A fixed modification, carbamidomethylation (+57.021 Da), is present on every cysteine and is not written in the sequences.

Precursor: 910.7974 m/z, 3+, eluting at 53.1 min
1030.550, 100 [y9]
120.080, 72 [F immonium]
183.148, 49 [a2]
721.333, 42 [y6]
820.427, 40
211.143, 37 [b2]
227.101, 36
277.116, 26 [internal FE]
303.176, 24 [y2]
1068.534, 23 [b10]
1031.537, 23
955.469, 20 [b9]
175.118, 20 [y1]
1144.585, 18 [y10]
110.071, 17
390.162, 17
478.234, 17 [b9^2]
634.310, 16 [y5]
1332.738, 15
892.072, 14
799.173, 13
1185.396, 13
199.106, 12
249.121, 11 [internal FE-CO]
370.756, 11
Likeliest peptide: PLSKDEVDALFEELNPLVSTTEQR
Conf.: probable, 90%
Close rivals: none in contention
Mods: none
Calculated monoisotopic mass: 2729.3760 Da
Cleavages seen: 9 of 23
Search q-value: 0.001
Organism: Clonorchis sinensis
Observed mass: 2729.370 Da
Stretches of unproven order: P1-L2, S3-A9, F11-L14, P16-V18, T20-E22

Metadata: Species listed for the study: Rattus norvegicus and Clonorchis sinensis. Proteome characterisation of adult Clonorchis sinensis liver flukes, a carcinogenic parasite, to find excretory-secretory products, tegument proteins and outer surface proteins. Three fractions were each analysed once: 6-h culture supernatant, sequentially extracted tegument, and surface-biotinylated proteins purified by streptavidin. Sample details: time: adult stage. Proteins were proteolysed with trypsin. Mass spectrometer used: LTQ Orbitrap Elite.